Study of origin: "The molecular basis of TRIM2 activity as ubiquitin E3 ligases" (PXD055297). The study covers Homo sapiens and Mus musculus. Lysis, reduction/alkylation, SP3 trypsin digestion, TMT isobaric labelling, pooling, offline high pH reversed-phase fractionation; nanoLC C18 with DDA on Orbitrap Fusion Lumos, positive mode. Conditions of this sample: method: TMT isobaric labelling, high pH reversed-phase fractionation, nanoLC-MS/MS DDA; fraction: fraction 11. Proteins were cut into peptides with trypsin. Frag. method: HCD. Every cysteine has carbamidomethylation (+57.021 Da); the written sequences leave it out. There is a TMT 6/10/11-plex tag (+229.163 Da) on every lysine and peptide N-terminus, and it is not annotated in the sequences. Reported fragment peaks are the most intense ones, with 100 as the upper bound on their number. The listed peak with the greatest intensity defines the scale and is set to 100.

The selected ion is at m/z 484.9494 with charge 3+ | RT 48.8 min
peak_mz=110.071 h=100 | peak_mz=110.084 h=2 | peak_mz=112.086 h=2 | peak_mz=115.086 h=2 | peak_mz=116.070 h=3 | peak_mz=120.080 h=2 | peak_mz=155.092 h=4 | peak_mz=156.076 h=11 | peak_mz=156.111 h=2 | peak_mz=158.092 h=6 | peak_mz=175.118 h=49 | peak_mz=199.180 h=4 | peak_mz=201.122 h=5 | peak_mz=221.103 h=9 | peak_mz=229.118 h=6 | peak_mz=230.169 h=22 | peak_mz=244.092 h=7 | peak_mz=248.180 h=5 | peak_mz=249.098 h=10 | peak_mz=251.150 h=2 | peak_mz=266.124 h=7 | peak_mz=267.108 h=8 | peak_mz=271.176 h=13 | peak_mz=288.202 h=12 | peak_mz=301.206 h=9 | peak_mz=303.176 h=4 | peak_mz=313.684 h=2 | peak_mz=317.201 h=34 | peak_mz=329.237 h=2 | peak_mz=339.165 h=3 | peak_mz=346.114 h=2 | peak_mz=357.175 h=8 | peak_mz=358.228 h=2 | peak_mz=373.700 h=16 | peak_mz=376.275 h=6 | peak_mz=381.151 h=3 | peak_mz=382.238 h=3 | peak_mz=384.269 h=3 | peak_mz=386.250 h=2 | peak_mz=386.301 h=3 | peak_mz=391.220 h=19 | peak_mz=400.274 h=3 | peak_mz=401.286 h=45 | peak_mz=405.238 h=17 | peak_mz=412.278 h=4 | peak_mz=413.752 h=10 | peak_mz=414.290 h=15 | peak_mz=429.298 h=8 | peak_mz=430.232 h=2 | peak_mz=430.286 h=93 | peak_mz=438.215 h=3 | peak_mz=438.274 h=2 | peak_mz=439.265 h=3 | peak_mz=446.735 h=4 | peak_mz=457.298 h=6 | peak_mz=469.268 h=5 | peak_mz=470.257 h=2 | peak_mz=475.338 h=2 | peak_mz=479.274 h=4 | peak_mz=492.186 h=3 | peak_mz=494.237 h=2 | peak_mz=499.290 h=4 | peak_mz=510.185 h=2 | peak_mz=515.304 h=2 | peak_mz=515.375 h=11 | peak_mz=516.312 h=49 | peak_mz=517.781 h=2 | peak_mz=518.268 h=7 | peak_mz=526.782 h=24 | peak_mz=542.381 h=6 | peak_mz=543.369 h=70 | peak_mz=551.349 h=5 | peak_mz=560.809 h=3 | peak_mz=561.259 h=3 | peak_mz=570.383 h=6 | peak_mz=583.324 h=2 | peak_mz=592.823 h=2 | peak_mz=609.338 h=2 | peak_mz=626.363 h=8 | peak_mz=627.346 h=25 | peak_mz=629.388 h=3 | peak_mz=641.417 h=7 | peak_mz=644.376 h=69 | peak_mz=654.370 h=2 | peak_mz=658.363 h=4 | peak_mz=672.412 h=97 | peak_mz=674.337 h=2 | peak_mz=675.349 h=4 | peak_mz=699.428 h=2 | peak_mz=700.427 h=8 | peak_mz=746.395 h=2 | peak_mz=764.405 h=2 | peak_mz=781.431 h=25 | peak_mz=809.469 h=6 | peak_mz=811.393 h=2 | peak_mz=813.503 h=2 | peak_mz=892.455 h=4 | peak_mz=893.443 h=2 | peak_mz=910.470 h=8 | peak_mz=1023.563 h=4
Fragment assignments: Imm-H at 110.071, Imm-R-NH3 at 112.086, y1-NH3 at 158.092, y1 at 175.118, int. DL-CO at 201.122, int. DL at 229.118, cleaved tag at 230.169, int. QD at 244.092, int. EH-H2O at 249.098, int. HQ at 266.124, int. EH at 267.108, y2-NH3 at 271.176, y2 at 288.202, y5-H2O^2+ at 313.684, b1 at 317.201, int. QDL at 357.175, int. HQD at 381.151, y6^2+ at 391.220, y3 at 401.286, b5^2+ at 405.238, b2-H2O at 412.278, b2 at 430.286, y7-H2O^2+ at 446.735, b6^2+ at 469.268, int. QDLL at 470.257, precursor-NH3^3+ at 479.274, int. HQDL at 494.237, y4-NH3 at 499.290, a3 at 515.375, y4 at 516.312, b7-H2O^2+ at 517.781, b7-NH3^2+ at 518.268, b7^2+ at 526.782, b3 at 543.369, b8^2+ at 583.324, y5-H2O at 626.363, y5-NH3 at 627.346, y5 at 644.376, b4 at 672.412, y6-NH3 at 764.405, y6 at 781.431, b5 at 809.469, y7-H2O at 892.455, y7-NH3 at 893.443, y7 at 910.470, y8 at 1023.563
First choice: SIIEHQDLLR [99%]
Modifications: only the fixed ones
Molecular formula: C61[13C]4H110N17[15N]O19
Calculated mass: 1451.8299 Da
Error: -2.4 ppm
Share of listed intensity explained: 80%
Bonds covered: 9 of 9
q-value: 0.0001
Taxon: Mus musculus
Neutral mass: 1451.826 Da
Residues whose order the peaks leave open: none